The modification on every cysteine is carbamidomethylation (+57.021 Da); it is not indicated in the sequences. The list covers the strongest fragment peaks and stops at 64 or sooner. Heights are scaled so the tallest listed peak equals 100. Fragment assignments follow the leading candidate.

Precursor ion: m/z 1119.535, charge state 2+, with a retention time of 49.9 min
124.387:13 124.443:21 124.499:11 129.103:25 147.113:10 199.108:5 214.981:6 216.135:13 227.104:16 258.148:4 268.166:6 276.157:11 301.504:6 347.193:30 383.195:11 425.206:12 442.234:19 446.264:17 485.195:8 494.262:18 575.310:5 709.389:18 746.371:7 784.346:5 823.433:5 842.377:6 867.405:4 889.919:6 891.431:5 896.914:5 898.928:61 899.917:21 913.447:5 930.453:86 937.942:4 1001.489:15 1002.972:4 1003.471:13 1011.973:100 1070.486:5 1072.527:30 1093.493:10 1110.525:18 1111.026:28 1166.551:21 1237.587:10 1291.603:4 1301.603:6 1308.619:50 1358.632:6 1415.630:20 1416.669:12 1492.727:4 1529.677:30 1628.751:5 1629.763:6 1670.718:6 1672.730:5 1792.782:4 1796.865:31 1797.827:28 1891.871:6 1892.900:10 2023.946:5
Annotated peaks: 147.113: y1 +K | 276.157: y2 +E | 347.193: y3 +A | 446.264: y4 +V | 575.310: y5 +E | 746.371: y7 +GN | 930.453: y9 +PS | 1001.489: y10 +A | 1072.527: y11 +A | 1301.603: y14 +GGD | 1358.632: y15 +G | 1415.630: y16 +G | 1529.677: y17 +N | 1628.751: y18 +V | 1796.865: y20 +PA | 898.928: y20^2 | 1011.973: y22^2 +PE | 216.135: b2 +SK | 442.234: b4 +PE | 709.389: b7 +PAV | 823.433: b8 +N | 1166.551: b13 | 1237.587: b14 +A | 1308.619: b15 +A | 1492.727: b17 +PS | 1792.782: b20 +GNE | 896.914: b20^2 | 1891.871: b21 +V | 129.103: y1-H2O | 258.148: y2-H2O | 889.919: y20-H2O^2 | 1002.972: y22-H2O^2 | 1003.471: y22-NH3^2 | 199.108: b2-NH3 | 425.206: b4-NH3 | 1291.603: b15-NH3 | 937.942: b21-NH3^2 | 1110.525: parent-H2O^2 | 1111.026: parent-NH3^2 | 227.104: int PE | 268.166: int PAV | 494.262: int PEPAV | 1629.763: y18 13C
Suggested sequence: SKPEPAVNGGGGDAAPSGNEVAEK [near certain, 99%]
Modified residues: none
Formula: C92H148N28O37
Explained intensity: 80%
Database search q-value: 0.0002
Protein match: Nuclear autoantigenic sperm protein (NASP, A0A8V1A5R8)
Residues: 677-700
Species: Gallus gallus
Residues whose order the peaks leave open: S1-K2, P3-E4, P5-A6, G11-D13, P16-S17, G18-N19

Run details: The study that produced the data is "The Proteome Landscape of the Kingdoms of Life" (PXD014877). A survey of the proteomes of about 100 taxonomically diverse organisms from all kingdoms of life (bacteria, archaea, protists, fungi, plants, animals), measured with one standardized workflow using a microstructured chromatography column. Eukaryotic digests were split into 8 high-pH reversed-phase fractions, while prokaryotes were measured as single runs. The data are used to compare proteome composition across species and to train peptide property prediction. Sample details: organism: Gallus gallus; fraction: high-pH fraction 7. Digestion: trypsin. Tandem mass spectra were obtained on Q Exactive by means of HCD fragmentation.